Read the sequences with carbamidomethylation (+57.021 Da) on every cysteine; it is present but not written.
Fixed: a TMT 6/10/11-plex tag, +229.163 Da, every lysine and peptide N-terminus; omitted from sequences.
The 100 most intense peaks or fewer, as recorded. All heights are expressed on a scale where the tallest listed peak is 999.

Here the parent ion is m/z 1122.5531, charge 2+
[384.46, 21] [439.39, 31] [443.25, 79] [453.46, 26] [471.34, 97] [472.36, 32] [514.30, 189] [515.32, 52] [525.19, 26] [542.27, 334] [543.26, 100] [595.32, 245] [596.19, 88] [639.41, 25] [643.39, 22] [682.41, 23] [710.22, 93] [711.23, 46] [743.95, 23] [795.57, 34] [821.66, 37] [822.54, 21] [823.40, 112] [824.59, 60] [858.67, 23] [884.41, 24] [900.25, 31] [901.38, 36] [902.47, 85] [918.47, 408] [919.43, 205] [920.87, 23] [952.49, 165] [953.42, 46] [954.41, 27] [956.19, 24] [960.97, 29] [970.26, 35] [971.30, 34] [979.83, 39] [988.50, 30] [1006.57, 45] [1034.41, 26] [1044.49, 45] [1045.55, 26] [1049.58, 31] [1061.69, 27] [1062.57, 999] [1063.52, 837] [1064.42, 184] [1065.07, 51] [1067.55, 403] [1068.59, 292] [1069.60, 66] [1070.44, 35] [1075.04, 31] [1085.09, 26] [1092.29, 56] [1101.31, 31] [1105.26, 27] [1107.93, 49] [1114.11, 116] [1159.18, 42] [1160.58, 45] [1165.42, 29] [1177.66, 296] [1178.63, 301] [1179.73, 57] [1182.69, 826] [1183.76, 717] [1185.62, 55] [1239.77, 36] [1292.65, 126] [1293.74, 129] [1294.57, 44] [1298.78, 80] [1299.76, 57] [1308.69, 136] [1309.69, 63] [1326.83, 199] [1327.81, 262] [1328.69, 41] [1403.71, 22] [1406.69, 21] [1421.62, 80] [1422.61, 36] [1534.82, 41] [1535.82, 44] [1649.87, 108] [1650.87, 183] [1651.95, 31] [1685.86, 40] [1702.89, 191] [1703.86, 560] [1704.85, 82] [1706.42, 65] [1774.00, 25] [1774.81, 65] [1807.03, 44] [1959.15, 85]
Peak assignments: 439.39 is y3, 595.32 is y5, 918.47 is y8, 1062.57 is y10, 1177.66 is y11, 1292.65 is y12, 1421.62 is y13, 1534.82 is y14, 1702.89 is y16, 1774.00 is y17, 384.46 is b2, 471.34 is b3, 542.27 is b4, 639.41 is b5, 710.22 is b6, 823.40 is b7, 952.49 is b8, 1067.55 is b9, 1182.69 is b10, 1239.77 is b11, 1326.83 is b12, 1649.87 is b15, 901.38 is y8-NH3, 988.50 is y9-NH3, 1044.49 is y10-H2O, 1160.58 is y11-NH3, 1403.71 is y13-H2O, 1685.86 is y16-NH3, 453.46 is b3-H2O, 1049.58 is b9-H2O, 1308.69 is b12-H2O, 443.25 is a3, 514.30 is a4, 682.41 is a6, 795.57 is a7, 472.36 is b3 isotope, 543.26 is b4 isotope, 596.19 is y5 isotope, 711.23 is b6 isotope, 824.59 is b7 isotope, 919.43 is y8 isotope, 953.42 is b8 isotope, 1063.52 is y10 isotope, 1068.59 is b9 isotope, 1183.76 is b10 isotope, 1309.69 is b12-H2O isotope, 1422.61 is y13 isotope, 1535.82 is y14 isotope
Rank 1: GPSAPALEDDGSPPEGVYTR (prob. 99%)
Calculated monoisotopic mass: 2243.0909 Da; Cleavages seen: 13 of 19; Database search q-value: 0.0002

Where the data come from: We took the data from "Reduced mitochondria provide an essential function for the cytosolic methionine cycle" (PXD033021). The sample was sourced from Paratrimastix pyriformis. Experimental condition: material: cells; tmt channels: differential centrifugation subcellular fractions (LOPIT). Digested with trypsin. Setup: Orbitrap Fusion, CID. The fragment scans are low resolution (about ±0.5 m/z).